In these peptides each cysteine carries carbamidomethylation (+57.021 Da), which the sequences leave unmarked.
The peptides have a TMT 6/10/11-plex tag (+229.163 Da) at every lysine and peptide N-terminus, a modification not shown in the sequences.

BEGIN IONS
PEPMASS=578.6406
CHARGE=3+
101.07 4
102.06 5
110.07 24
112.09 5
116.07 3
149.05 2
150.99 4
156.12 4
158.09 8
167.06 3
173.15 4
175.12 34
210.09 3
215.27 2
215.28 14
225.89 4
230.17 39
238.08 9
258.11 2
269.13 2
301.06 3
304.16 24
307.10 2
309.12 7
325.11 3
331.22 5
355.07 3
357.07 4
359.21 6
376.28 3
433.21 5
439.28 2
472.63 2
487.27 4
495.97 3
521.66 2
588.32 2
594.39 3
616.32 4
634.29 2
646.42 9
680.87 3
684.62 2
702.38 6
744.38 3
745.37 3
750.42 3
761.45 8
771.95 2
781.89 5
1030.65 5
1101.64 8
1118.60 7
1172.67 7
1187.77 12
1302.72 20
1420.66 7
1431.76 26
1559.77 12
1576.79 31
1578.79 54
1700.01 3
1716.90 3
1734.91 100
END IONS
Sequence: EQEQKAEEER (almost certain, 99%)
Modified residues: only the fixed ones
Chemical formula: C66[13C]8H122N18[15N]2O27
Calculated mass: 1732.8997 Da
Mass error: +0.1 ppm
Explained intensity: 28%
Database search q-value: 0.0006
Protein: Spliceosome-associated protein CWC15 homolog (CWC15, Q9P013)
Peak labels:
intact tag: 230.17
y1: 175.12
y2: 304.16
b5: 1101.64
y1-17: 158.09
b6: 1172.67
y7: 1118.60
b1: 359.21
imm. R-17: 112.09
imm. E: 102.06
a1: 331.22
y3: 433.21
b3: 616.32
b2: 487.27
imm. Q: 101.07
b4: 744.38
a3: 588.32

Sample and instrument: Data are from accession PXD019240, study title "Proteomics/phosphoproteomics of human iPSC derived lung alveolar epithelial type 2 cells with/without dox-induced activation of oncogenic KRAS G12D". The sample was prepared from Homo sapiens. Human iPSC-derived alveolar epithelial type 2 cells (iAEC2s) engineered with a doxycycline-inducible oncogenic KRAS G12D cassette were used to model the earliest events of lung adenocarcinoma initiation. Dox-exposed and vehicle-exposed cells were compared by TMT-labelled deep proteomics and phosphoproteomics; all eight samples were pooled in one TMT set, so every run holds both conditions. The sample: strain: iPSC line with NKX2-1 GFP and SFTPC tdTomato reporters; material: iPSC-derived alveolar epithelial type 2 cells; genotype: doxycycline-inducible KRAS G12D in AAVS1; extract: whole proteome; tmt mix: doxycycline vs vehicle. Digestion enzyme: trypsin. Acquisition was done on Q Exactive HF-X. Note that fragments of known charge are reported as if singly charged.